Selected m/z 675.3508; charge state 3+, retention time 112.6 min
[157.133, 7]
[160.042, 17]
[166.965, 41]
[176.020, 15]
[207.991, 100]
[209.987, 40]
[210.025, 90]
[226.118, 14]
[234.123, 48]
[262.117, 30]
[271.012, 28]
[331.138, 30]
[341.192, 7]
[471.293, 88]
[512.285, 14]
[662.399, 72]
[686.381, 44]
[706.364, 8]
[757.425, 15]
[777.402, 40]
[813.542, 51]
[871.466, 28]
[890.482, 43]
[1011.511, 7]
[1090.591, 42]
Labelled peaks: 471.29 -> y4; 686.38 -> y6 +SQ; 757.43 -> y7 +A; 871.47 -> y8 +N; 512.29 -> b5; 1011.51 -> b10; 157.13 -> a2
Top candidate: AIQQAIEEGAAANASQPQVK - fairly confident, 90%
Mods: none; Molecular formula: C85H142N26O31; Calculated monoisotopic mass: 2023.0334 Da; Bonds covered: 6 of 19; Species: Pseudomonas putida

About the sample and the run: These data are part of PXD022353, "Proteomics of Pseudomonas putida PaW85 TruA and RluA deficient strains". Species sampled: Pseudomonas putida KT2440. Sample details: strain: PaW85 (KT2440 isogenic); material: whole cells; genotype: wild type; medium: M9 glucose + casamino acids; time: mid-log phase. Proteins were cut into peptides with trypsin. The instrument in this experiment was LTQ Orbitrap XL.